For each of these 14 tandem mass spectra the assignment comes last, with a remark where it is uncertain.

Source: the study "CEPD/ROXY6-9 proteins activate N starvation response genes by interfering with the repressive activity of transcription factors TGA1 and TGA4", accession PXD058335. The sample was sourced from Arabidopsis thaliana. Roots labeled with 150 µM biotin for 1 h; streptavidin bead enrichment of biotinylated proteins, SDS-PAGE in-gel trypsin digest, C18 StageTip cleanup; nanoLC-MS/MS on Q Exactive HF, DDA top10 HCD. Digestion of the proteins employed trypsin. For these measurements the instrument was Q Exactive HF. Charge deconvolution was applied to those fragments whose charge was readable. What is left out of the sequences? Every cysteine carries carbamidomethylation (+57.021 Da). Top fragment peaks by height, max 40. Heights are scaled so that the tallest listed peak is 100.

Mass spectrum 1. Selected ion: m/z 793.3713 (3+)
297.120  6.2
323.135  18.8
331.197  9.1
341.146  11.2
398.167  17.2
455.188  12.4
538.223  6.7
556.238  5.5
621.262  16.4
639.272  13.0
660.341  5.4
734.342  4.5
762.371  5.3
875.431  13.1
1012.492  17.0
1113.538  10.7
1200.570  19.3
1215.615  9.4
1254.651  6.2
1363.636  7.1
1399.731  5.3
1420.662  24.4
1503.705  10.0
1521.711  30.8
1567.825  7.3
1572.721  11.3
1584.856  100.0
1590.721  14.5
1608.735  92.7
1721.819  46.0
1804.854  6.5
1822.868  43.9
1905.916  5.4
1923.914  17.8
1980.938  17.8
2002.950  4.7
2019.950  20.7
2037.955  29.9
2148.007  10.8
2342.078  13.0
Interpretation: (-17.03)-QTQGGTTLSTGYSTHNNANSSLR
Reliability: 99%
Alternatives: none
Mods: cyclisation to pyroglutamate on the N-terminus; Intensity explained: 72%; Cleavages seen: 13 of 22; Stretches of unproven order: Q1-Q3, N16-R23
Fragment annotation:
297.120  6.2 "?"
323.135  18.8 "b3-H2O"
331.197  9.1 "?"
341.146  11.2 "b3"
398.167  17.2 "b4"
455.188  12.4 "b5"
538.223  6.7 "b6-H2O"
556.238  5.5 "b6"
621.262  16.4 "?"
639.272  13.0 "b7-H2O"
660.341  5.4 "?"
734.342  4.5 "?"
762.371  5.3 "?"
875.431  13.1 "y8"
1012.492  17.0 "y9"
1113.538  10.7 "y10"
1200.570  19.3 "y11"
1215.615  9.4 "?"
1254.651  6.2 "?"
1363.636  7.1 "y12"
1399.731  5.3 "?"
1420.662  24.4 "y13"
1503.705  10.0 "y14-H2O"
1521.711  30.8 "y14"
1567.825  7.3 "?"
1572.721  11.3 "?"
1584.856  100.0 "?"
1590.721  14.5 "y15-H2O"
1608.735  92.7 "y15"
1721.819  46.0 "y16"
1804.854  6.5 "y17-H2O"
1822.868  43.9 "y17"
1905.916  5.4 "y18-H2O"
1923.914  17.8 "y18"
1980.938  17.8 "y19"
2002.950  4.7 "?"
2019.950  20.7 "y20-H2O"
2037.955  29.9 "y20"
2148.007  10.8 "y21-H2O"
2342.078  13.0 "?"

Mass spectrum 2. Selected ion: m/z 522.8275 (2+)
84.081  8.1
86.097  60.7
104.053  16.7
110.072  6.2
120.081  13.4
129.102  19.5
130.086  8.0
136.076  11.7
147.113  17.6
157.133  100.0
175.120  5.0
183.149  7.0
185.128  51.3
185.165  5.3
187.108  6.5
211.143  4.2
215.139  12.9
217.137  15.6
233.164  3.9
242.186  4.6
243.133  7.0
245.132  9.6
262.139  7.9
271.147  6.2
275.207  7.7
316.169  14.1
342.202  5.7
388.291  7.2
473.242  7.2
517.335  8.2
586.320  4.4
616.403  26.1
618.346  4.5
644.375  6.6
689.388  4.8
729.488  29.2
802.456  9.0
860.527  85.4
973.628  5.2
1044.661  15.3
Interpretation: AIMLVELKK
Reliability: 99%
Alternatives: none
Mods: none; Intensity explained: 80%; Cleavages seen: 7 of 8; Stretches of unproven order: A1-I2
Fragment annotation:
84.081  8.1 "K-NH3 immonium"
86.097  60.7 "L/I immonium"
104.053  16.7 "M immonium"
110.072  6.2 "?"
120.081  13.4 "?"
129.102  19.5 "y1-H2O"
130.086  8.0 "y1-NH3"
136.076  11.7 "?"
147.113  17.6 "y1"
157.133  100.0 "a2"
175.120  5.0 "?"
183.149  7.0 "?"
185.128  51.3 "b2"
185.165  5.3 "?"
187.108  6.5 "?"
211.143  4.2 "?"
215.139  12.9 "internal EL-CO"
217.137  15.6 "internal IM-CO"
233.164  3.9 "?"
242.186  4.6 "internal LK"
243.133  7.0 "internal EL"
245.132  9.6 "internal IM"
262.139  7.9 "?"
271.147  6.2 "?"
275.207  7.7 "y2"
316.169  14.1 "b3"
342.202  5.7 "internal LVE"
388.291  7.2 "y3"
473.242  7.2 "internal MLVE"
517.335  8.2 "y4"
586.320  4.4 "?"
616.403  26.1 "y5"
618.346  4.5 "?"
644.375  6.6 "?"
689.388  4.8 "?"
729.488  29.2 "y6"
802.456  9.0 "?"
860.527  85.4 "y7"
973.628  5.2 "?"
1044.661  15.3 "?"

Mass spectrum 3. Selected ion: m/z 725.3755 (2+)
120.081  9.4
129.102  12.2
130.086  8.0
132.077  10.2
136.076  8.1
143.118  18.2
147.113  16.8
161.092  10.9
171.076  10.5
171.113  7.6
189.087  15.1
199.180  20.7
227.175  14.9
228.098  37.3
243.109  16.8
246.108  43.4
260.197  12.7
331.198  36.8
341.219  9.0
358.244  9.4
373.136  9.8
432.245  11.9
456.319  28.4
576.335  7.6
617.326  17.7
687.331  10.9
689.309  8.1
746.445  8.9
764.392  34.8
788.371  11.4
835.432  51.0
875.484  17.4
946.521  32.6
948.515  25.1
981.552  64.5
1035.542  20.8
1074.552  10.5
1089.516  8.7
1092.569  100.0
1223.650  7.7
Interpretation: SDTSLAEAVQTLSK
Reliability: 85%
Alternatives: STDSLAEAVQTLSK - 5%
The order of two neighbouring residues is in doubt.
Mods: none; Intensity explained: 14%; Cleavages seen: 5 of 13; Stretches of unproven order: S1-L5, A8-V9, Q10-S13
Fragment annotation, assuming the first:
120.081  9.4 "?"
129.102  12.2 "y1-H2O"
130.086  8.0 "y1-NH3"
132.077  10.2 "?"
136.076  8.1 "?"
143.118  18.2 "?"
147.113  16.8 "y1"
161.092  10.9 "?"
171.076  10.5 "?"
171.113  7.6 "?"
189.087  15.1 "?"
199.180  20.7 "?"
227.175  14.9 "?"
228.098  37.3 "?"
243.109  16.8 "?"
246.108  43.4 "?"
260.197  12.7 "?"
331.198  36.8 "?"
341.219  9.0 "?"
358.244  9.4 "?"
373.136  9.8 "b4-H2O"
432.245  11.9 "?"
456.319  28.4 "?"
576.335  7.6 "y5"
617.326  17.7 "?"
687.331  10.9 "?"
689.309  8.1 "?"
746.445  8.9 "y7"
764.392  34.8 "?"
788.371  11.4 "?"
835.432  51.0 "?"
875.484  17.4 "y8"
946.521  32.6 "y9"
948.515  25.1 "?"
981.552  64.5 "?"
1035.542  20.8 "?"
1074.552  10.5 "?"
1089.516  8.7 "?"
1092.569  100.0 "?"
1223.650  7.7 "?"

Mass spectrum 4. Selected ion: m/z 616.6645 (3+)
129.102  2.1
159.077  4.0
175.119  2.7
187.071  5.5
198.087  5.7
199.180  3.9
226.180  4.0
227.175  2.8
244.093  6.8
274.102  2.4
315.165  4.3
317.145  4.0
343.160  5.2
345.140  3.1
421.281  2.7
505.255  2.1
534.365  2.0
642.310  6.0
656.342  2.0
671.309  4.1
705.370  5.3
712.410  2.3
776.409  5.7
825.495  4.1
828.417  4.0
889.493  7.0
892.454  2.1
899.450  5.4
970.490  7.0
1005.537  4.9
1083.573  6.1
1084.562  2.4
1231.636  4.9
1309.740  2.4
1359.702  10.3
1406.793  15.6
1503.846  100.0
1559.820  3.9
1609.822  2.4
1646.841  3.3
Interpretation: ASGEPPLLLAASVHCAVR
Reliability: 99%
Alternatives: none
Mods: only the fixed ones; Intensity explained: 68%; Cleavages seen: 11 of 17; Stretches of unproven order: A1-S2, G3-E4, S12-V13, C15-V17
Fragment annotation:
129.102  2.1 "?"
159.077  4.0 "b2"
175.119  2.7 "y1"
187.071  5.5 "internal GE"
198.087  5.7 "b3-H2O"
199.180  3.9 "internal LL-CO"
226.180  4.0 "?"
227.175  2.8 "internal LL"
244.093  6.8 "?"
274.102  2.4 "internal SGE"
315.165  4.3 "?"
317.145  4.0 "a4"
343.160  5.2 "?"
345.140  3.1 "b4"
421.281  2.7 "internal PPLL"
505.255  2.1 "y4"
534.365  2.0 "internal PPLLL"
642.310  6.0 "y5"
656.342  2.0 "?"
671.309  4.1 "?"
705.370  5.3 "?"
712.410  2.3 "?"
776.409  5.7 "?"
825.495  4.1 "?"
828.417  4.0 "y7"
889.493  7.0 "?"
892.454  2.1 "?"
899.450  5.4 "y8"
970.490  7.0 "y9"
1005.537  4.9 "?"
1083.573  6.1 "y10"
1084.562  2.4 "?"
1231.636  4.9 "?"
1309.740  2.4 "y12"
1359.702  10.3 "?"
1406.793  15.6 "y13"
1503.846  100.0 "y14"
1559.820  3.9 "?"
1609.822  2.4 "?"
1646.841  3.3 "?"

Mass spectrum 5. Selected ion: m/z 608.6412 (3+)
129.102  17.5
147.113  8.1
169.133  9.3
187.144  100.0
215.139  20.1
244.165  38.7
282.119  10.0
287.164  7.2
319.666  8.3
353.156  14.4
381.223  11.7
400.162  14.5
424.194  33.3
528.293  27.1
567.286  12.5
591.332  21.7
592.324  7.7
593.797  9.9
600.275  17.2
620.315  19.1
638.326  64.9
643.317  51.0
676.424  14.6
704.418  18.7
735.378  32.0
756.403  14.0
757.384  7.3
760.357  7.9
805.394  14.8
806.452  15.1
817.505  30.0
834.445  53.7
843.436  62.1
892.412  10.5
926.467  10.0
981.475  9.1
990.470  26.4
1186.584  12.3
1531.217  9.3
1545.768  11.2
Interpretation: TISGHAAPVM(+15.99)SIDFHPK
Reliability: 99%
Alternatives: none
Mods: oxidation on M10; Intensity explained: 77%; Cleavages seen: 12 of 16; Stretches of unproven order: T1-I2, S3-A6
Fragment annotation:
129.102  17.5 "y1-H2O"
147.113  8.1 "y1"
169.133  9.3 "?"
187.144  100.0 "a2"
215.139  20.1 "b2"
244.165  38.7 "y2"
282.119  10.0 "internal SGH"
287.164  7.2 "?"
319.666  8.3 "b7++"
353.156  14.4 "internal SGHA"
381.223  11.7 "y3"
400.162  14.5 "internal DFH"
424.194  33.3 "?"
528.293  27.1 "y4"
567.286  12.5 "b6"
591.332  21.7 "?"
592.324  7.7 "?"
593.797  9.9 "y10++"
600.275  17.2 "?"
620.315  19.1 "b7-H2O"
638.326  64.9 "b7"
643.317  51.0 "y5"
676.424  14.6 "?"
704.418  18.7 "?"
735.378  32.0 "b8"
756.403  14.0 "y6"
757.384  7.3 "?"
760.357  7.9 "?"
805.394  14.8 "y15++"
806.452  15.1 "a9"
817.505  30.0 "?"
834.445  53.7 "b9"
843.436  62.1 "y7"
892.412  10.5 "?"
926.467  10.0 "y8-CH4SO"
981.475  9.1 "b10"
990.470  26.4 "y8"
1186.584  12.3 "y10"
1531.217  9.3 "?"
1545.768  11.2 "?"

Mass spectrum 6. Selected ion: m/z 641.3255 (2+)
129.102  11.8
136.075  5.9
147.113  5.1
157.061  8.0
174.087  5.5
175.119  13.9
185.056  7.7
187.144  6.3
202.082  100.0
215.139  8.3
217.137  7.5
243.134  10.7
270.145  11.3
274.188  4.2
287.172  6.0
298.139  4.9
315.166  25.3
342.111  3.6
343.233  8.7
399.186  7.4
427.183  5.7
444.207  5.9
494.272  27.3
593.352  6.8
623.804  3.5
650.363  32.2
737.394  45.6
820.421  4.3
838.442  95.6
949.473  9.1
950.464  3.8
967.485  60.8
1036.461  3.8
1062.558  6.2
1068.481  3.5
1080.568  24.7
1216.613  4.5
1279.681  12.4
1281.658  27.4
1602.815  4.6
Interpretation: SNLETSGVGYVR
Reliability: 99%
Alternatives: none
Mods: none; Intensity explained: 78%; Cleavages seen: 8 of 11; Stretches of unproven order: S1-N2, G7-V8, G9-Y10
Fragment annotation:
129.102  11.8 "?"
136.075  5.9 "Y immonium"
147.113  5.1 "?"
157.061  8.0 "?"
174.087  5.5 "a2"
175.119  13.9 "y1"
185.056  7.7 "b2-NH3"
187.144  6.3 "?"
202.082  100.0 "b2"
215.139  8.3 "internal LE-CO"
217.137  7.5 "?"
243.134  10.7 "internal LE"
270.145  11.3 "?"
274.188  4.2 "y2"
287.172  6.0 "a3"
298.139  4.9 "b3-NH3"
315.166  25.3 "b3"
342.111  3.6 "?"
343.233  8.7 "?"
399.186  7.4 "?"
427.183  5.7 "b4-NH3"
444.207  5.9 "b4"
494.272  27.3 "y4"
593.352  6.8 "?"
623.804  3.5 "?"
650.363  32.2 "y6"
737.394  45.6 "y7"
820.421  4.3 "?"
838.442  95.6 "y8"
949.473  9.1 "y9-H2O"
950.464  3.8 "y9-NH3"
967.485  60.8 "y9"
1036.461  3.8 "?"
1062.558  6.2 "y10-H2O"
1068.481  3.5 "?"
1080.568  24.7 "y10"
1216.613  4.5 "?"
1279.681  12.4 "?"
1281.658  27.4 "?"
1602.815  4.6 "?"

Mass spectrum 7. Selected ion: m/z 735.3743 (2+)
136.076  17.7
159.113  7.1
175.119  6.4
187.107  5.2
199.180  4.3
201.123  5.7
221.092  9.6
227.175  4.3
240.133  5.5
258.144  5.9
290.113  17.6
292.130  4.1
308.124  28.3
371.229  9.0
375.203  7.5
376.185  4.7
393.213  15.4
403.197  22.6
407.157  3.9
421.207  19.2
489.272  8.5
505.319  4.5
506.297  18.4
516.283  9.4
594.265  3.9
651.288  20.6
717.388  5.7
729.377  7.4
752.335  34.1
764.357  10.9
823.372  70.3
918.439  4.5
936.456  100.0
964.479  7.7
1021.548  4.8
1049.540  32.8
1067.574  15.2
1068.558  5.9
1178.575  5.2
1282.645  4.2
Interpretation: YGSLIIATGCTASR
Reliability: 99%
Alternatives: none
Mods: only the fixed ones; Intensity explained: 77%; Cleavages seen: 9 of 13; Stretches of unproven order: Y1-G2, C10-S13
Fragment annotation:
136.076  17.7 "Y immonium"
159.113  7.1 "?"
175.119  6.4 "y1"
187.107  5.2 "?"
199.180  4.3 "internal LI-CO"
201.123  5.7 "internal SL"
221.092  9.6 "b2"
227.175  4.3 "internal LI"
240.133  5.5 "internal GSL-H2O"
258.144  5.9 "internal GSL"
290.113  17.6 "b3-H2O"
292.130  4.1 "?"
308.124  28.3 "b3"
371.229  9.0 "internal GSLI"
375.203  7.5 "?"
376.185  4.7 "?"
393.213  15.4 "a4"
403.197  22.6 "b4-H2O"
407.157  3.9 "?"
421.207  19.2 "b4"
489.272  8.5 "?"
505.319  4.5 "?"
506.297  18.4 "?"
516.283  9.4 "b5-H2O"
594.265  3.9 "y5"
651.288  20.6 "y6"
717.388  5.7 "?"
729.377  7.4 "?"
752.335  34.1 "y7"
764.357  10.9 "?"
823.372  70.3 "y8"
918.439  4.5 "y9-H2O"
936.456  100.0 "y9"
964.479  7.7 "?"
1021.548  4.8 "?"
1049.540  32.8 "y10"
1067.574  15.2 "?"
1068.558  5.9 "?"
1178.575  5.2 "?"
1282.645  4.2 "?"

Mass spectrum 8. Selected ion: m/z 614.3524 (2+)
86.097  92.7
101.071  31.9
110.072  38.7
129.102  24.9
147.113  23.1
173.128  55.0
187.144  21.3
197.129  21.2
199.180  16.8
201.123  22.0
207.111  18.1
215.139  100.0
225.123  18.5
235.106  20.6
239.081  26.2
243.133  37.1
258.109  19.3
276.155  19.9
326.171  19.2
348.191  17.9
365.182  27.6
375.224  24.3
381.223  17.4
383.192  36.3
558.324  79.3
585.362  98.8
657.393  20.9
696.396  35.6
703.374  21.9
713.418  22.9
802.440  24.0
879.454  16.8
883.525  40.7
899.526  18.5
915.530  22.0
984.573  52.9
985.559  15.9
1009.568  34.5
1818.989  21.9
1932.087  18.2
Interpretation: SLQELVPTVNK
Reliability: 90%
Alternatives: none
Mods: none; Intensity explained: 31%; Cleavages seen: 5 of 10; Stretches of unproven order: S1-L2, E4-L5, P7-N10
Fragment annotation:
86.097  92.7 "L/I immonium"
101.071  31.9 "Q immonium"
110.072  38.7 "?"
129.102  24.9 "y1-H2O"
147.113  23.1 "y1"
173.128  55.0 "a2"
187.144  21.3 "?"
197.129  21.2 "?"
199.180  16.8 "?"
201.123  22.0 "b2"
207.111  18.1 "?"
215.139  100.0 "?"
225.123  18.5 "?"
235.106  20.6 "?"
239.081  26.2 "?"
243.133  37.1 "?"
258.109  19.3 "?"
276.155  19.9 "?"
326.171  19.2 "?"
348.191  17.9 "?"
365.182  27.6 "?"
375.224  24.3 "?"
381.223  17.4 "?"
383.192  36.3 "?"
558.324  79.3 "y5"
585.362  98.8 "?"
657.393  20.9 "y6"
696.396  35.6 "?"
703.374  21.9 "?"
713.418  22.9 "?"
802.440  24.0 "?"
879.454  16.8 "?"
883.525  40.7 "?"
899.526  18.5 "y8"
915.530  22.0 "?"
984.573  52.9 "?"
985.559  15.9 "?"
1009.568  34.5 "y9-H2O"
1818.989  21.9 "?"
1932.087  18.2 "?"
Probable second peptide in the scan: ELTGLQPIVEK, 2+, precursor 613.85. Ions: 243.13 b2, 276.16 y2, 375.22 y3, 585.36 y5, 713.42 y6, 883.53 y8, 984.57 y9

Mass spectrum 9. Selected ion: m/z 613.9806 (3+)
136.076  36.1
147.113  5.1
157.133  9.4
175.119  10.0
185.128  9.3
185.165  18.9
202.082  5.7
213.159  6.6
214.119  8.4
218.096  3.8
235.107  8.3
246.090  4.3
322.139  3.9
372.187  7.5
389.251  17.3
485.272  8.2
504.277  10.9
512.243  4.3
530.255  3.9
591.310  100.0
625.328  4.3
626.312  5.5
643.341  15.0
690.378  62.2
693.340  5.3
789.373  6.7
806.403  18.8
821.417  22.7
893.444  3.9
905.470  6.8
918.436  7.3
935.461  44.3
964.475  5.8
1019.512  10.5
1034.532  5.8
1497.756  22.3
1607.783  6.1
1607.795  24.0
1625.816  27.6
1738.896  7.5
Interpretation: IASNVSAYVNMVSDTLR
Reliability: 99%
Alternatives: none
Mods: none; Intensity explained: 76%; Cleavages seen: 11 of 16; Stretches of unproven order: I1-A2, S3-V5, S6-A7, T15-L16
Fragment annotation:
136.076  36.1 "Y immonium"
147.113  5.1 "?"
157.133  9.4 "a2"
175.119  10.0 "y1"
185.128  9.3 "b2"
185.165  18.9 "?"
202.082  5.7 "internal SN"
213.159  6.6 "?"
214.119  8.4 "internal NV"
218.096  3.8 "internal NM-CO"
235.107  8.3 "internal AY"
246.090  4.3 "internal NM"
322.139  3.9 "internal SAY"
372.187  7.5 "internal ASNV"
389.251  17.3 "y3"
485.272  8.2 "b5"
504.277  10.9 "y4"
512.243  4.3 "?"
530.255  3.9 "?"
591.310  100.0 "y5"
625.328  4.3 "b7-H2O"
626.312  5.5 "b7-NH3"
643.341  15.0 "b7"
690.378  62.2 "y6"
693.340  5.3 "?"
789.373  6.7 "b8-NH3"
806.403  18.8 "b8"
821.417  22.7 "y7"
893.444  3.9 "?"
905.470  6.8 "b9"
918.436  7.3 "y8-NH3"
935.461  44.3 "y8"
964.475  5.8 "?"
1019.512  10.5 "b10"
1034.532  5.8 "y9"
1497.756  22.3 "?"
1607.783  6.1 "?"
1607.795  24.0 "?"
1625.816  27.6 "?"
1738.896  7.5 "?"

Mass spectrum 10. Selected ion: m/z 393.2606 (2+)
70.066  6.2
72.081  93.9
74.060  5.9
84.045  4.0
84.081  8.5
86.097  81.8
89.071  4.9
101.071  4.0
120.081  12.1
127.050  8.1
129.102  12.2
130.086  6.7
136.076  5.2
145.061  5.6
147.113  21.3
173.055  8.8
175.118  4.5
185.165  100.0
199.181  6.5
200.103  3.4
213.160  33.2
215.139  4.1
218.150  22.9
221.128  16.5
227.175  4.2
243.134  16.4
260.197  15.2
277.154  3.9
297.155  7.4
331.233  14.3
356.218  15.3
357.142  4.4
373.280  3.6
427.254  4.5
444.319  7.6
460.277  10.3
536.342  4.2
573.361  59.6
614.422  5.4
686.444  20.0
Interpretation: VLELALK
Reliability: 45%
Alternatives: VLLELAK - 30%; VLLEIAK - 10%
Fragment annotation, assuming the first:
70.066  6.2 "?"
72.081  93.9 "V immonium"
74.060  5.9 "?"
84.045  4.0 "E-H2O immonium"
84.081  8.5 "K-NH3 immonium"
86.097  81.8 "L/I immonium"
89.071  4.9 "?"
101.071  4.0 "?"
120.081  12.1 "?"
127.050  8.1 "?"
129.102  12.2 "y1-H2O"
130.086  6.7 "y1-NH3"
136.076  5.2 "?"
145.061  5.6 "?"
147.113  21.3 "y1"
173.055  8.8 "?"
175.118  4.5 "?"
185.165  100.0 "a2"
199.181  6.5 "?"
200.103  3.4 "?"
213.160  33.2 "b2"
215.139  4.1 "internal LE-CO"
218.150  22.9 "?"
221.128  16.5 "?"
227.175  4.2 "?"
243.134  16.4 "internal LE"
260.197  15.2 "y2"
277.154  3.9 "?"
297.155  7.4 "?"
331.233  14.3 "y3"
356.218  15.3 "internal LEL"
357.142  4.4 "?"
373.280  3.6 "?"
427.254  4.5 "internal LELA"
444.319  7.6 "y4"
460.277  10.3 "?"
536.342  4.2 "?"
573.361  59.6 "y5"
614.422  5.4 "?"
686.444  20.0 "y6"

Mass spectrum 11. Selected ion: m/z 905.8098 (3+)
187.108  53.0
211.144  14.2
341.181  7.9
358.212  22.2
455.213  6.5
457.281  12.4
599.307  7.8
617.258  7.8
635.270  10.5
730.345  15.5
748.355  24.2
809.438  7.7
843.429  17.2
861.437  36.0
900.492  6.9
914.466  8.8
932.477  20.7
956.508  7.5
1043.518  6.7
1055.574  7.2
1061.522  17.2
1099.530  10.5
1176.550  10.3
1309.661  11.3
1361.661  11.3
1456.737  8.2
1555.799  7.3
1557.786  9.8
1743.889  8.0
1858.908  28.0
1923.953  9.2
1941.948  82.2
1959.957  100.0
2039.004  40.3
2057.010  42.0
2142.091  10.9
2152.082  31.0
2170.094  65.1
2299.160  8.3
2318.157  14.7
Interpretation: SGTIM(+15.99)ELLAEDGKPVSVDTPLFVIAP
Reliability: 99%
Alternatives: none
Mods: oxidation on M5; Intensity explained: 87%; Cleavages seen: 14 of 25; Stretches of unproven order: S1-E6, G12-K13, P14-V15, S16-V17, F22-I24, A25-P26
Fragment annotation:
187.108  53.0 "y2"
211.144  14.2 "internal PL"
341.181  7.9 "b4-H2O"
358.212  22.2 "internal PLF"
455.213  6.5 "?"
457.281  12.4 "internal PLFV"
599.307  7.8 "internal PVSVDT"
617.258  7.8 "b6-H2O"
635.270  10.5 "b6"
730.345  15.5 "b7-H2O"
748.355  24.2 "b7"
809.438  7.7 "?"
843.429  17.2 "b8-H2O"
861.437  36.0 "b8"
900.492  6.9 "?"
914.466  8.8 "b9-H2O"
932.477  20.7 "b9"
956.508  7.5 "?"
1043.518  6.7 "?"
1055.574  7.2 "?"
1061.522  17.2 "b10"
1099.530  10.5 "?"
1176.550  10.3 "b11"
1309.661  11.3 "?"
1361.661  11.3 "b13"
1456.737  8.2 "?"
1555.799  7.3 "?"
1557.786  9.8 "b15"
1743.889  8.0 "b17"
1858.908  28.0 "b18"
1923.953  9.2 "?"
1941.948  82.2 "b19-H2O"
1959.957  100.0 "b19"
2039.004  40.3 "b20-H2O"
2057.010  42.0 "b20"
2142.091  10.9 "a21"
2152.082  31.0 "b21-H2O"
2170.094  65.1 "b21"
2299.160  8.3 "b22-H2O"
2318.157  14.7 "?"

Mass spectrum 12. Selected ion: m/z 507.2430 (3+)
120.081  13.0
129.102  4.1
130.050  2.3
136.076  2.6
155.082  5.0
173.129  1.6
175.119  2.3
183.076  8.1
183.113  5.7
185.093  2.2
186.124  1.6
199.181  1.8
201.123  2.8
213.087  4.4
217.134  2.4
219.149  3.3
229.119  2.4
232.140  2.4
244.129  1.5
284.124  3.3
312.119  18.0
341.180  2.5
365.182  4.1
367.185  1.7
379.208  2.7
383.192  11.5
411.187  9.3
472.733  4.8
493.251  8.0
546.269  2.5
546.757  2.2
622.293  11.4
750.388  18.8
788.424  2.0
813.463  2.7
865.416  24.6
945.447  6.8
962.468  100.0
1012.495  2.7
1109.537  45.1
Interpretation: (-17.03)-QAEVFPDKENFGR
Reliability: 99%
Alternatives: none
Mods: cyclisation to pyroglutamate on the N-terminus; Intensity explained: 90%; Cleavages seen: 11 of 12; Stretches of unproven order: Q1-A2
Fragment annotation:
120.081  13.0 "F immonium"
129.102  4.1 "?"
130.050  2.3 "?"
136.076  2.6 "?"
155.082  5.0 "a2"
173.129  1.6 "?"
175.119  2.3 "y1"
183.076  8.1 "b2"
183.113  5.7 "?"
185.093  2.2 "internal PD-CO"
186.124  1.6 "?"
199.181  1.8 "?"
201.123  2.8 "internal EV-CO"
213.087  4.4 "internal PD"
217.134  2.4 "?"
219.149  3.3 "?"
229.119  2.4 "internal EV"
232.140  2.4 "y2"
244.129  1.5 "internal DK"
284.124  3.3 "a3"
312.119  18.0 "b3"
341.180  2.5 "internal PDK"
365.182  4.1 "?"
367.185  1.7 "y6-NH3++"
379.208  2.7 "y3"
383.192  11.5 "a4"
411.187  9.3 "b4"
472.733  4.8 "y8-H2O++"
493.251  8.0 "y4"
546.269  2.5 "y9-H2O++"
546.757  2.2 "y9-NH3++"
622.293  11.4 "y5"
750.388  18.8 "y6"
788.424  2.0 "?"
813.463  2.7 "?"
865.416  24.6 "y7"
945.447  6.8 "y8-NH3"
962.468  100.0 "y8"
1012.495  2.7 "?"
1109.537  45.1 "y9"

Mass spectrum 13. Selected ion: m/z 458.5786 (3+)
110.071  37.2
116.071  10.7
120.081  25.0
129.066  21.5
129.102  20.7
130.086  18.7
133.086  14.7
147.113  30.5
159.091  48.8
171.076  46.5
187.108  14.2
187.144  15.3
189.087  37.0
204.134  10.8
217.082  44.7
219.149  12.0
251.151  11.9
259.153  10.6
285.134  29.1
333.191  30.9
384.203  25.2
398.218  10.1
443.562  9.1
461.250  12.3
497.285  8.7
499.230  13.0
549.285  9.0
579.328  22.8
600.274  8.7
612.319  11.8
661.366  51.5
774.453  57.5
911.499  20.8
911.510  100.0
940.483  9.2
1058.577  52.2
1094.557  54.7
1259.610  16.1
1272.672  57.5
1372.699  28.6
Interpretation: TDVFHLISGAWK
Reliability: 99%
Alternatives: none
Mods: none; Intensity explained: 72%; Cleavages seen: 9 of 11; Stretches of unproven order: I7-S8, G9-A10
Fragment annotation:
110.071  37.2 "H immonium"
116.071  10.7 "?"
120.081  25.0 "F immonium"
129.066  21.5 "internal GA"
129.102  20.7 "y1-H2O"
130.086  18.7 "y1-NH3"
133.086  14.7 "?"
147.113  30.5 "y1"
159.091  48.8 "W immonium"
171.076  46.5 "?"
187.108  14.2 "?"
187.144  15.3 "?"
189.087  37.0 "a2"
204.134  10.8 "?"
217.082  44.7 "b2"
219.149  12.0 "?"
251.151  11.9 "internal HL"
259.153  10.6 "?"
285.134  29.1 "internal FH"
333.191  30.9 "y2"
384.203  25.2 "internal VFH"
398.218  10.1 "internal FHL"
443.562  9.1 "?"
461.250  12.3 "y4"
497.285  8.7 "internal VFHL"
499.230  13.0 "internal DVFH"
549.285  9.0 "?"
579.328  22.8 "y10++"
600.274  8.7 "b5"
612.319  11.8 "?"
661.366  51.5 "y6"
774.453  57.5 "y7"
911.499  20.8 "?"
911.510  100.0 "y8"
940.483  9.2 "?"
1058.577  52.2 "y9"
1094.557  54.7 "?"
1259.610  16.1 "?"
1272.672  57.5 "y11"
1372.699  28.6 "?"

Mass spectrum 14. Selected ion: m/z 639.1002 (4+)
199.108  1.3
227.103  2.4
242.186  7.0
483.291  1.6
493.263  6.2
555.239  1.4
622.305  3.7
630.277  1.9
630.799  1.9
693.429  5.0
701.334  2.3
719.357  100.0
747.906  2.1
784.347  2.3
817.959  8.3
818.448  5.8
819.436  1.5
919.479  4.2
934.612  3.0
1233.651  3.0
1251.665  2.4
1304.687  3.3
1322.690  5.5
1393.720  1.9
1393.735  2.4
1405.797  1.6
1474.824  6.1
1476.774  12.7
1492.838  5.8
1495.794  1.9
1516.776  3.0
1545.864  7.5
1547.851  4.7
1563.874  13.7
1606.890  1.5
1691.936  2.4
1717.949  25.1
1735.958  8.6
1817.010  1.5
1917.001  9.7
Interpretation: LKPVGTKPIPETSGSAATVPESSTAK
Reliability: 90%
Alternatives: none
Mods: none; Intensity explained: 73%; Cleavages seen: 10 of 25; Stretches of unproven order: L1-K2, P3-I9, P10-G14, S22-K26
Fragment annotation:
199.108  1.3 "internal PE-CO"
227.103  2.4 "internal PE"
242.186  7.0 "b2"
483.291  1.6 "internal PVGTK"
493.263  6.2 "y5"
555.239  1.4 "?"
622.305  3.7 "y6"
630.277  1.9 "?"
630.799  1.9 "?"
693.429  5.0 "?"
701.334  2.3 "?"
719.357  100.0 "y7"
747.906  2.1 "?"
784.347  2.3 "?"
817.959  8.3 "b17++"
818.448  5.8 "?"
819.436  1.5 "?"
919.479  4.2 "y9"
934.612  3.0 "b9"
1233.651  3.0 "?"
1251.665  2.4 "?"
1304.687  3.3 "?"
1322.690  5.5 "?"
1393.720  1.9 "?"
1393.735  2.4 "?"
1405.797  1.6 "b14"
1474.824  6.1 "b15-H2O"
1476.774  12.7 "?"
1492.838  5.8 "b15"
1495.794  1.9 "?"
1516.776  3.0 "?"
1545.864  7.5 "b16-H2O"
1547.851  4.7 "?"
1563.874  13.7 "b16"
1606.890  1.5 "?"
1691.936  2.4 "?"
1717.949  25.1 "b18-H2O"
1735.958  8.6 "b18"
1817.010  1.5 "b19-H2O"
1917.001  9.7 "?"